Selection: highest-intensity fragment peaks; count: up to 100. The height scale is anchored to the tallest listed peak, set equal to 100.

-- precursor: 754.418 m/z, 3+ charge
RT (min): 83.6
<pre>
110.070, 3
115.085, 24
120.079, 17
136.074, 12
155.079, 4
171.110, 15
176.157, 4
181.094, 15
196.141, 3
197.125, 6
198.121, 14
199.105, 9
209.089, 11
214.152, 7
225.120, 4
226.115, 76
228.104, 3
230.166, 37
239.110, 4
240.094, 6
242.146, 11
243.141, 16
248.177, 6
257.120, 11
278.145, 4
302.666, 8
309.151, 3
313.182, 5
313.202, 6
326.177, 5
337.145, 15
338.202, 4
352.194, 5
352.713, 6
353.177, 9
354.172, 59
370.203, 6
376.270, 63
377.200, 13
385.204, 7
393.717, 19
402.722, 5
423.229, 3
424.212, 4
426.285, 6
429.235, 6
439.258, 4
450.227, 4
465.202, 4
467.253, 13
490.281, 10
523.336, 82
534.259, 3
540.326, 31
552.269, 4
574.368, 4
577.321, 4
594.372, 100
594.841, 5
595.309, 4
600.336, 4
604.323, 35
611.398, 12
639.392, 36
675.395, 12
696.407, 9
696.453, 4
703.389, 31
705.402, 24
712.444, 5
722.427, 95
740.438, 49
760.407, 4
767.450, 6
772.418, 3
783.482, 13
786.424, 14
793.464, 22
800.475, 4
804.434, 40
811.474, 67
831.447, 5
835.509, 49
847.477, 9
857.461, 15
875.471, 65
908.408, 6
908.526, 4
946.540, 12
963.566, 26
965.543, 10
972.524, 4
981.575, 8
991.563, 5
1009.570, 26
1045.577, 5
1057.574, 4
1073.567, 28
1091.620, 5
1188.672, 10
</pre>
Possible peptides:
- [+229.1629]-M[+15.9949]LNVTAPTPQQLQAFK[+229.1629]: 0.99
Mods: a TMT 6/10/11-plex tag on the N-terminus, oxidation on M1 and a TMT 6/10/11-plex tag on K16
Formula: C96[13C]8H171N23[15N]2O28S
Theoretical neutral mass: 2260.2655 Da
Cleavages seen: 15 of 15
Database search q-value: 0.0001
From protein: Serine/threonine-protein kinase B-raf (Braf, P28028)
Organism: Mus musculus
Observed mass: 2260.232 Da
Order not fixed by the main ion series: none
Matched peaks:
  120.079 F immonium
  171.110 internal-PT-28
  181.094 internal-PT-18
  198.121 internal-PQ-28
  199.105 internal-PT
  214.152 internal-QL-28
  226.115 internal-PQ
  230.166 whole tag
  242.146 internal-QL
  257.120 internal-QQ
  313.182 internal-LQA
  354.172 internal-PQQ
  370.203 internal-QQL
  376.270 y(1)
  377.200 b(1)
  424.212 internal-PTPQ
  426.285 b(2)-64
  467.253 internal-PQQL
  490.281 b(2)
  523.336 y(2)
  540.326 b(3)-64
  552.269 internal-PTPQQ
  594.372 y(3)
  594.841 y(8)(2+)
  595.309 internal-PQQLQ
  604.323 b(3)
  639.392 b(4)-64
  675.395 a(4)
  703.389 b(4)
  705.402 y(4)-17
  722.427 y(4)
  740.438 b(5)-64
  786.424 b(5)-18
  804.434 b(5)
  811.474 b(6)-64
  835.509 y(5)
  847.477 a(6)
  857.461 b(6)-18
  875.471 b(6)
  908.526 b(7)-64
  946.540 y(6)-17
  963.566 y(6)
  972.524 b(7)
  1009.570 b(8)-64
  1045.577 a(8)
  1073.567 b(8)
  1091.620 y(7)
  1188.672 y(8)

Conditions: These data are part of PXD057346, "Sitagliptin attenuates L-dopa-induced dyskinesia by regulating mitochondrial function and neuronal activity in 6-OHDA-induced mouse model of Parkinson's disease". The biological source of the sample is Mus musculus. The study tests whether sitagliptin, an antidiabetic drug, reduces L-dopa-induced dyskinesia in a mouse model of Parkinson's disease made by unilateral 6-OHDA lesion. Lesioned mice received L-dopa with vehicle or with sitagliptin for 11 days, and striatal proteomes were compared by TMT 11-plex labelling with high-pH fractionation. The sample: run type: fraction series; material: striatum; mixed conditions: vehicle + L-dopa and sitagliptin + L-dopa; fraction: fraction 01. The digestion used trypsin. Recorded with HCD fragmentation (instrument: Orbitrap Exploris 240).